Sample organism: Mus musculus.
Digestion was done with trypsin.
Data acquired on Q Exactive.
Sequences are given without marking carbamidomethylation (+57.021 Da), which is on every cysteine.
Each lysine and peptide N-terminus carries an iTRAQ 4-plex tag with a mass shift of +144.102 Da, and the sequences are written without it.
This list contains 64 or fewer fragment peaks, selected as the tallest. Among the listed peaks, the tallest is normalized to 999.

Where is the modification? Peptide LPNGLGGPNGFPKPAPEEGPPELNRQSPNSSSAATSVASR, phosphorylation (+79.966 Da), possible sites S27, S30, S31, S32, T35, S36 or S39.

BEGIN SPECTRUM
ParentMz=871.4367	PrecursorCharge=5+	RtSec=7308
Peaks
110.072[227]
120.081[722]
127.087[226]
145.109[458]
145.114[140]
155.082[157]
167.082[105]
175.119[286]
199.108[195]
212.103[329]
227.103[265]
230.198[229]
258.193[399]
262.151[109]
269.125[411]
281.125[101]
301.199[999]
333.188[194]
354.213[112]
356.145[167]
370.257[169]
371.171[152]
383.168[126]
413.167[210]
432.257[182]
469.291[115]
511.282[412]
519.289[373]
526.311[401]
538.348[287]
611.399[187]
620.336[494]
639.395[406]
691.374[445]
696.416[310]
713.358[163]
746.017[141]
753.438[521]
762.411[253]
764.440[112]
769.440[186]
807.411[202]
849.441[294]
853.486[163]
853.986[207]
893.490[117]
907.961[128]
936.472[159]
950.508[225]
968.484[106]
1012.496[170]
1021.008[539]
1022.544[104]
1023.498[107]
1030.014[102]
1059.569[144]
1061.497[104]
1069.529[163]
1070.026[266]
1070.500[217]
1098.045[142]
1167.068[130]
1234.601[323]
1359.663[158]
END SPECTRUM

The modified site is S27, giving LPNGLGGPNGFPKPAPEEGPPELNRQS(ph)PNSSSAATSVASR. Ion evidence (y11 at 1023.498 and y13 at 1234.601) fits S27, not S30. y10 at 936.472, y11 at 1023.498 and y13 at 1234.601 can be explained by S27 but not by S31. Checked against y9 at 849.441, y10 at 936.472 and y13 at 1234.601: S27 fits, no fit for S32.

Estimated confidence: 0.98
Interpreted peaks:
- 120.081: immonium F
- 127.087: int(GP-CO)
- 145.109: tag ion
- 155.082: int(GP)
- 175.119: y1
- 199.108: int(PE-CO)
- 212.103: int(PN)
- 227.103: int(PE)
- 230.198: a1
- 258.193: b1
- 262.151: y2
- 269.125: int(PNG)
- 333.188: y3
- 356.145: int(PEE)
- 370.257: int(PK)
- 413.167: int(PEEG)
- 432.257: y4
- 469.291: b3
- 519.289: y5
- 526.311: b4
- 538.348: int(PKPA)
- 611.399: a5
- 620.336: y6
- 639.395: b5
- 691.374: y7
- 696.416: b6
- 746.017: y21+++
- 753.438: b7
- 762.411: y8
- 764.440: int(PKPAPE)
- 769.440: b13++
- 849.441: y9
- 853.486: b15++
- 853.986: b15++ isotope
- 907.961: y18-H3PO4++
- 936.472: y10
- 1021.008: y20-H3PO4++
- 1022.544: b18-NH3++
- 1023.498: y11
- 1059.569: b19++
- 1069.529: y21-H3PO4++
- 1070.026: y21-H3PO4++ isotope
- 1098.045: y22-H3PO4++
- 1234.601: y13
- 1359.663: y27-H3PO4++